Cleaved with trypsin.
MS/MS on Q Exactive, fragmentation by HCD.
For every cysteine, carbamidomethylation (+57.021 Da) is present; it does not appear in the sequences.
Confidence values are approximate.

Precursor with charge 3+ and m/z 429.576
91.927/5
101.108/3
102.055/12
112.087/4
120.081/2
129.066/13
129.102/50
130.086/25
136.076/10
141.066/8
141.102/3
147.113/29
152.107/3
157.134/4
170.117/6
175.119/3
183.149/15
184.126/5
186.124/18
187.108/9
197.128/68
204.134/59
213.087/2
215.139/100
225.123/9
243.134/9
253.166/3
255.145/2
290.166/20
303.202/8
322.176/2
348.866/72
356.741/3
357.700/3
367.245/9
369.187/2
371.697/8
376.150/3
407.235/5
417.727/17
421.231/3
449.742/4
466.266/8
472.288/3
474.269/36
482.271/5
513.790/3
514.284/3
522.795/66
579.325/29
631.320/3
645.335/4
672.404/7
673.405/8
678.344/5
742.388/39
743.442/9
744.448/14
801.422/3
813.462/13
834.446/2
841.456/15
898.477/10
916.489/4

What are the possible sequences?
ELPIRPDYVGK (prob. 99%)

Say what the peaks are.
Imm-K at 101.108, a1+ at 102.055, Imm-R-NH3 at 112.087, y1-H2O+ at 129.102, y1-NH3+ at 130.086, Imm-Y at 136.076, y1+ at 147.113, y3++ at 152.107, y2-H2O+ at 186.124, y2-NH3+ at 187.108, y2+ at 204.134, int PD at 213.087, a2+ at 215.139, b2-H2O+ at 225.123, b2+ at 243.134, y3+ at 303.202, b3-H2O+ at 322.176, y9+++ at 348.866, int PIR at 367.245, int RPD at 369.187, int PDY at 376.150, y7++ at 417.727, y4+ at 466.266, y8++ at 474.269, int IRPD at 482.271, y9-H2O++ at 513.790, y9-NH3++ at 514.284, y9++ at 522.795, int PIRPD at 579.325, y6+ at 678.344, int PIRPDY at 742.388, y7+ at 834.446